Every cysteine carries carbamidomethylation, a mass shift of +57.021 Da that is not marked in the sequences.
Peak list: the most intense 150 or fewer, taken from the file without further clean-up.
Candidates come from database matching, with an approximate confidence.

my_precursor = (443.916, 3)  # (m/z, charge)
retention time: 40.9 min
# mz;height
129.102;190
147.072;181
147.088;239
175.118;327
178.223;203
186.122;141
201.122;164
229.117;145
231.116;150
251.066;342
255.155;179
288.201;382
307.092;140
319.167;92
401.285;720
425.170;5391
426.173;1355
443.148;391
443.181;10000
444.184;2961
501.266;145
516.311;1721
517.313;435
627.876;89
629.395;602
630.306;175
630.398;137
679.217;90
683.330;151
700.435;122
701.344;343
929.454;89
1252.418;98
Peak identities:
175.118 y1
288.201 y2
401.285 y3
516.311 y4
629.395 y5
700.435 y6
186.122 b2
501.266 b5
630.306 b6
701.344 b7
929.454 b9
683.330 b7-H2O
517.313 y4 isotope
630.398 y5 isotope
Best hit: GKSVEEALDILR
Confidence: high
Mods: none; Share of listed intensity explained: 20%; Bonds covered: 8 of 11; Source protein: Large ribosomal subunit protein uL22 (rplV, A0QSD6); Location: 33-44; Species: Mycolicibacterium smegmatis; Order taken from the database: G1-K2, S3-E5

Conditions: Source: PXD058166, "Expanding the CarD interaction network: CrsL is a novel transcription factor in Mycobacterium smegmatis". The sample was obtained from Mycolicibacterium smegmatis. Conditions of this sample: material: cells; genotype: ApeB-FLAG; treatment: anhydrotetracycline induction; dose: 10 ng/mL anhydrotetracycline; time: stationary phase (24 h); medium: Middlebrook 7H9 with 0.2% glycerol and 0.05% Tween 80; extract: anti-FLAG immunoprecipitation eluate. Digestion protease: trypsin. Fragment spectra were generated by HCD and measured on Orbitrap Fusion Lumos.